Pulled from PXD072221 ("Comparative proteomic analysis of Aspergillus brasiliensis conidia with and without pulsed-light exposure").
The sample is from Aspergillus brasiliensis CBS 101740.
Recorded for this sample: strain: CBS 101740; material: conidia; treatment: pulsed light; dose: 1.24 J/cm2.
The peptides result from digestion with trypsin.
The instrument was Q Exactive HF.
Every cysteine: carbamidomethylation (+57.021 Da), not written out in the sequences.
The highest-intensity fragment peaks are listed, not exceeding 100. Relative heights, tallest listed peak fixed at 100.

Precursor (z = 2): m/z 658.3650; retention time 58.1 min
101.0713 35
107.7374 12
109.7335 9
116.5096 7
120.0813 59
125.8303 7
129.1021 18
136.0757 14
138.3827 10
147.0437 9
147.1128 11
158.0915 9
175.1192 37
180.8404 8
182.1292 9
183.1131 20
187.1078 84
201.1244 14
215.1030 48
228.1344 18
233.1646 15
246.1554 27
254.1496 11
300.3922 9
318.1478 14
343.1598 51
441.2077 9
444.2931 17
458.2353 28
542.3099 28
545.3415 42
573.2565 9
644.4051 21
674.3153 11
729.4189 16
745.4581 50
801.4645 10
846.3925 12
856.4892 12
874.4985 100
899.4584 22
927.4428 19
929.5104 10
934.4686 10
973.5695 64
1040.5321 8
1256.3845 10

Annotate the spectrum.
175.1192: y_1 +R, 444.2931: y_4 +GVL, 545.3415: y_5 +T, 644.4051: y_6 +V, 745.4581: y_7 +T, 874.4985: y_8 +E, 973.5695: y_9 +V, 215.1030: b_2 +DV, 343.1598: b_3 +Q, 158.0915: y_1-NH3, 856.4892: y_8-H2O, 542.3099: y_10-H2O²⁺, 187.1078: a_2, 183.1131: int. TV-H2O, 201.1244: int. TV, 228.1344: int. VQ, 101.0713: Q immonium

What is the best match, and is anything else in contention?
DVQVETVTGVLR, 0.99
Likely also present: ANNVKGDDILFLTDPDAR [z=3] - 246.1554: y_2, 458.2353: y_4, 674.3153: y_6, 934.4686: y_8, 1040.5321: b_10